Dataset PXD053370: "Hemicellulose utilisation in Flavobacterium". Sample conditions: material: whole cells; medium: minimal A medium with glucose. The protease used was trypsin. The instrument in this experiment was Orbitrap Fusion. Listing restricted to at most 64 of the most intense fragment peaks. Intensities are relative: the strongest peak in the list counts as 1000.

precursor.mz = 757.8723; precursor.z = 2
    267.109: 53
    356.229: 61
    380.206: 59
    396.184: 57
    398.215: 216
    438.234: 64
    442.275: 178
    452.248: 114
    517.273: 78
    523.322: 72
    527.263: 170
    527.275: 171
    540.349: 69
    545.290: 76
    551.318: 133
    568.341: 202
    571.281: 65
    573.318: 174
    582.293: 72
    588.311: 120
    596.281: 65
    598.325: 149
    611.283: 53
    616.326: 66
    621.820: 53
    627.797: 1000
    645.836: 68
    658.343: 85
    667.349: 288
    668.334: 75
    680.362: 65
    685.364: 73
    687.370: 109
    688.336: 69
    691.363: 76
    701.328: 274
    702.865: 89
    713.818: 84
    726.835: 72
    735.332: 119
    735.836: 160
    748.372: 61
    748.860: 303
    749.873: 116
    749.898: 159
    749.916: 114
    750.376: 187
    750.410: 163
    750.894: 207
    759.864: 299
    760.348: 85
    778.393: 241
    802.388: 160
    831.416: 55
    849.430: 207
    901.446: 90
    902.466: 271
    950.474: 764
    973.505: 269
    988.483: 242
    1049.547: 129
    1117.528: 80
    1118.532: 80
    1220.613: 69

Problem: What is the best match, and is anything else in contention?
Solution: IFHESVNDMPLGR (prob. 0.99)

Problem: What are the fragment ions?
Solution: 442.275 y4; 573.318 y5; 688.336 y6; 802.388 y7; 901.446 y8; 988.483 y9; 1117.528 y10; 627.797 y11^2; 701.328 y12^2; 398.215 b3; 527.263 b4; 380.206 b3-18; 596.281 b5-18; 748.860 precursor-18^2; 1118.532 y10+i

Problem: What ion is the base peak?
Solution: m/z 627.797 is due to y11^2, that is, the last 11 residues (HESVNDMPLGR), charge 2+.

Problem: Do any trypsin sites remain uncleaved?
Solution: No, none.

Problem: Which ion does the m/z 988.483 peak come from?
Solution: You are looking at y9 at m/z 988.483, which corresponds to the last 9 residues (SVNDMPLGR), charge 1+.

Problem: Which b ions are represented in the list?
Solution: b3 and b4.